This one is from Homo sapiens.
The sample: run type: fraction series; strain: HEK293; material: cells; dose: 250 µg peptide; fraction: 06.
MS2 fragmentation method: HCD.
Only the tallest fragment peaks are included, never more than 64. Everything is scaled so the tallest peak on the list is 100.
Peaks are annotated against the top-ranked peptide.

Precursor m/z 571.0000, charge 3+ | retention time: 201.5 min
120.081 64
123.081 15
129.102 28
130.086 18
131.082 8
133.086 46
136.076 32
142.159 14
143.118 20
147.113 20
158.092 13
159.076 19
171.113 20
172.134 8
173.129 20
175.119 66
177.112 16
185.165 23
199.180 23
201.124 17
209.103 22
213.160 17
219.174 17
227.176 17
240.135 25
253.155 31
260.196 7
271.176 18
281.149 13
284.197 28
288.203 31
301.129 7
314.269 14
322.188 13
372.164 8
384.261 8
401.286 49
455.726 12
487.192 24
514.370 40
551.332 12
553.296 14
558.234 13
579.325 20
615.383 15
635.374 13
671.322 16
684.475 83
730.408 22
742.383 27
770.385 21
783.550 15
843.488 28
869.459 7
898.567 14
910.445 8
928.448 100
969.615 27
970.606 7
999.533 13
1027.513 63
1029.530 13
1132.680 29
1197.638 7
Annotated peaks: y1 +R (175.12), y2 +L (288.20), y3 +L (401.29), y4 +L (514.37), y6 +LG (684.48), y7 +V (783.55), y8 +D (898.57), y9 +A (969.62), y10 +Y (1132.68), y11++ +H (635.37), b2 +GT (159.08), b6 (579.33), b7 +Y (742.38), b9 +AD (928.45), b10 +V (1027.51), b12 +LG (1197.64), y1-NH3 (158.09), y2-NH3 (271.18), y3-NH3 (384.26), b3-H2O (240.14), b9-H2O (910.45), b9-H2O++ (455.73), a2 (131.08), a6 (551.33), internal LG-CO (143.12), internal LG (171.11), internal TV-CO (173.13), internal VL-CO (185.17), internal LL-CO (199.18), internal TV (201.12), internal AH (209.10), internal VL (213.16), internal LL (227.18), internal VLA (284.20), internal HY (301.13), internal LAH (322.19), internal AHY (372.16), internal HYAD (487.19), imm(Y) (136.08)
Top candidate: GTVLAHYADVLGLLLR
Probability correct: 99%
Chemical formula: C79H131N21O21
Precursor error: -2.7 ppm
Intensity explained: 68%
Bonds covered: 11 of 15
Source protein: Helicase-like transcription factor (HLTF, Q14527)
Residues: 696-711
Residues whose order the peaks leave open: G1-T2, V3-A5, L11-G12